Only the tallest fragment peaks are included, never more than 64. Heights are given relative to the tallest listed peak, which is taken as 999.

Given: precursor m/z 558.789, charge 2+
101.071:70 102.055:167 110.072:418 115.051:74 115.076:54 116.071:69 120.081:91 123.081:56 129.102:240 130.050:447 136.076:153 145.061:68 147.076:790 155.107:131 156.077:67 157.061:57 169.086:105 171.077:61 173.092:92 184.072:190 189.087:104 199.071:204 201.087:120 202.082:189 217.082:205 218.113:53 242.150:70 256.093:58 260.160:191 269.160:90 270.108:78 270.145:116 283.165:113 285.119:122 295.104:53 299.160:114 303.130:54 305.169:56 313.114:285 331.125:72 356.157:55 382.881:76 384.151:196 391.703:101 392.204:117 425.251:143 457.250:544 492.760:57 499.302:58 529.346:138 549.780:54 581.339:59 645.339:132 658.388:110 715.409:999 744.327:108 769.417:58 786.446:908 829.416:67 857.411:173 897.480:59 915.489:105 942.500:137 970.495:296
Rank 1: GGSEAGERLLQ 99%
Mods: none
Theoretical neutral mass: 1115.5571 Da
From protein: Neurosecretory protein VGF (Vgf, Q0VGU4)
Organism: Mus musculus
Order taken from the database: none
Interpreted peaks: 101.071: imm(Q), 102.055: imm(E), 115.051: b2, 130.050: y1-NH3, 145.061: int(GS), 147.076: y1, 173.092: int(EA-CO), 184.072: b3-H2O, 189.087: int(SE-CO), 199.071: int(SE-H2O), 201.087: int(EA), 202.082: b3, 217.082: int(SE), 242.150: y2-H2O, 260.160: y2, 303.130: a4, 313.114: b4-H2O, 331.125: b4, 384.151: b5-H2O, 492.760: y9-H2O^2+, 529.346: y4, 549.780: precursor-H2O^2+, 658.388: y5, 715.409: y6, 744.327: b8, 769.417: y7-NH3, 786.446: y7, 829.416: a9, 857.411: b9, 897.480: y8-H2O, 915.489: y8, 942.500: a10, 970.495: b10

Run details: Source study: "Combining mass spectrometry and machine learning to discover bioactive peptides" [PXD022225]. Material from Mus musculus was analysed. Undigested sample; no protease applied. Fragmentation type: HCD.